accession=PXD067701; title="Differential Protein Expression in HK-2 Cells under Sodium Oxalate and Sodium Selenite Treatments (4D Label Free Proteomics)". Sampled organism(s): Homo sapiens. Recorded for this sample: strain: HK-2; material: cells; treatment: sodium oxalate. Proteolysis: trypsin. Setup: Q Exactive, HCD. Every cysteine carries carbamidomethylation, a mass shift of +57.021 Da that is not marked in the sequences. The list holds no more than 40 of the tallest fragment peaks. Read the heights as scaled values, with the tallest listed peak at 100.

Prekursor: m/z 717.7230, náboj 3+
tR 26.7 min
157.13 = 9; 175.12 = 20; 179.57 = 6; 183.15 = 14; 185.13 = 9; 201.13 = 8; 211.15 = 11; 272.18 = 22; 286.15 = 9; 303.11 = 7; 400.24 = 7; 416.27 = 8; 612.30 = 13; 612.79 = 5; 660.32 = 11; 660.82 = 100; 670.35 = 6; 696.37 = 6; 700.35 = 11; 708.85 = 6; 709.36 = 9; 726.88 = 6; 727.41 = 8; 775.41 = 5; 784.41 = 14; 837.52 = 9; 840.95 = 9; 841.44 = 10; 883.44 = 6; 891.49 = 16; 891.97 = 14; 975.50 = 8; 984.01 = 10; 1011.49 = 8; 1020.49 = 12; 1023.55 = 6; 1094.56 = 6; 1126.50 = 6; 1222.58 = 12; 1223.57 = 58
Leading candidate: LAGQTLDINMAGEPKPDRPK, probability 90%
Mods: none
Elemental formula: C92H155N27O30S
Error: +14.8 ppm
Intensity explained: 18%
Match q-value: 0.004
Protein: RNA-binding protein Raly (RALY, Q9UKM9)
Species: Homo sapiens
Cleavage: one end was not made by the enzyme
Fragment ions: 837.52: y7 | 1023.55: y9 | 670.35: y12(2+) | 726.88: y13(2+) | 784.41: y14(2+) | 840.95: y15(2+) | 984.01: y18(2+) | 185.13: b2 | 775.41: y14-18(2+) | 975.50: y18-17(2+) | 157.13: a2